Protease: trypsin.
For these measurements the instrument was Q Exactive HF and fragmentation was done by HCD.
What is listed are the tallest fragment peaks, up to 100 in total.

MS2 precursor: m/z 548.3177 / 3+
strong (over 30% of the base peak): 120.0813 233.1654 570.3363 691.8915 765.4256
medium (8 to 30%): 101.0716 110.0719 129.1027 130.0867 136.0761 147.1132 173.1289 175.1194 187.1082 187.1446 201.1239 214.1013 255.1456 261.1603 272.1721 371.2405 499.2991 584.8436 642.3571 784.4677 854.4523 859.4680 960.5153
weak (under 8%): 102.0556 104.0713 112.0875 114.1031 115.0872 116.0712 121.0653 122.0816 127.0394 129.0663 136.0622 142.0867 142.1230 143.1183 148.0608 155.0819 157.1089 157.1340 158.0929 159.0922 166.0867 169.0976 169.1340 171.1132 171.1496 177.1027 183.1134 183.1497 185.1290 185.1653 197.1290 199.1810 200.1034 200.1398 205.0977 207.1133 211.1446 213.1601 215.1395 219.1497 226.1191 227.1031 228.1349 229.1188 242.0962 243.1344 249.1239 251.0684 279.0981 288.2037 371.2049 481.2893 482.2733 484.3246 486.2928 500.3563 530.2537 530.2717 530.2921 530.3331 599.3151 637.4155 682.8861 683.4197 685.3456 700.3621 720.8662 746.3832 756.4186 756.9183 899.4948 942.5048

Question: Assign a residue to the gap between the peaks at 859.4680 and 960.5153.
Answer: The gap is 101.0473, which matches threonine (T), residue mass 101.0477.

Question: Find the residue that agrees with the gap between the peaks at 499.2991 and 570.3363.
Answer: gap=71.0372; residue=alanine (A); residue mass=71.0371

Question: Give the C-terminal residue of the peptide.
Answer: R, arginine.

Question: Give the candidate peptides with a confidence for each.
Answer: LFVDRLDTIAQVPR, secure, 99%

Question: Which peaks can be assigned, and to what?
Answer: {"y1+": 175.1194, "y2+": 272.1721, "y3+": 371.2405, "y4+": 499.2991, "y5+": 570.3363, "y6+": 683.4197, "y7+": 784.4677, "y8+": 899.4948, "y10++": 584.8436, "y11++": 642.3571, "y12++": 691.8915, "y13++": 765.4256, "b2+": 261.1603, "b7+": 859.4680, "b8+": 960.5153, "y1-H2O+": 157.1089, "y1-NH3+": 158.0929, "y2-NH3+": 255.1456, "y4-H2O+": 481.2893, "y4-NH3+": 482.2733, "y12-H2O++": 682.8861, "y13-H2O++": 756.4186, "y13-NH3++": 756.9183, "b8-H2O+": 942.5048, "a2+": 233.1654, "IA-CO internal": 157.1340, "VP-CO internal": 169.1340, "IA internal": 185.1290, "TI-CO internal": 187.1446, "VP internal": 197.1290, "AQ internal": 200.1034, "QV-CO internal": 200.1398, "LD-CO internal": 201.1239, "TI internal": 215.1395, "QV internal": 228.1349, "LD internal": 229.1188, "VDR internal": 371.2049, "imm(Q)": 101.0716, "imm(R-NH3)": 112.0875, "imm(F)": 120.0813}

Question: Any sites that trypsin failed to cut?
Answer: No cut occurred after R5, so the count is 1.